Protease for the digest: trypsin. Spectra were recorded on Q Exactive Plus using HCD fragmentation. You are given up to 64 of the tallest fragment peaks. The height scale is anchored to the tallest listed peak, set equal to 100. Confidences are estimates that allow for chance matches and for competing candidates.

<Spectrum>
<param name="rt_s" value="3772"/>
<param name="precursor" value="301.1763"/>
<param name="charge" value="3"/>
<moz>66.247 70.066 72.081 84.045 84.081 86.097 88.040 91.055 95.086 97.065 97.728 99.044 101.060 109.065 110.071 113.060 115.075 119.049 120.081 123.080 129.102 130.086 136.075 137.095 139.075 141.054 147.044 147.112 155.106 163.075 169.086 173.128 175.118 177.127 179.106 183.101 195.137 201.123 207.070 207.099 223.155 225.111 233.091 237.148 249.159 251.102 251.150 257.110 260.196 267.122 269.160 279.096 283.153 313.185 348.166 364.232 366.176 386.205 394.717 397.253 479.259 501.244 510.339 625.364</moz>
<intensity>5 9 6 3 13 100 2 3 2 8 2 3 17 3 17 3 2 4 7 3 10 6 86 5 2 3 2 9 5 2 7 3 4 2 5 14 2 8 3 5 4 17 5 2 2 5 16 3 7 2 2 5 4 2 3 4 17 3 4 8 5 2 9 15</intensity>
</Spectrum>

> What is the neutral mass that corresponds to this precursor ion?
Using (m/z − 1.00728) × 3, the mass is 900.507 Da.

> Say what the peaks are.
{"y1 +K": 147.112, "y2 +L": 260.196, "y3 +H": 397.253, "y4 +L": 510.339, "y5 +D": 625.364, "y5²⁺": 313.185, "y6²⁺ +Y": 394.717, "y1-H2O": 129.102, "y1-NH3": 130.086, "y6-NH3²⁺": 386.205, "a2": 249.159, "internal-LH-CO": 223.155, "internal-YD-CO": 251.102, "internal-LH": 251.150, "internal-YD": 279.096, "internal-LHL": 364.232, "internal-DLH": 366.176, "internal-DLHL": 479.259, "imm K-NH3": 84.081, "imm L/I": 86.097, "imm D": 88.040, "imm H": 110.071, "imm Y": 136.075}

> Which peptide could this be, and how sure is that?
LYDLHLK - confident, 99%

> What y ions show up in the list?
y1, y2, y3, y4, y5 and y6.

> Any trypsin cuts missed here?
Missed sites: 0.

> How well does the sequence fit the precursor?
Calculated m/z: 301.1762; error: +0.2 ppm.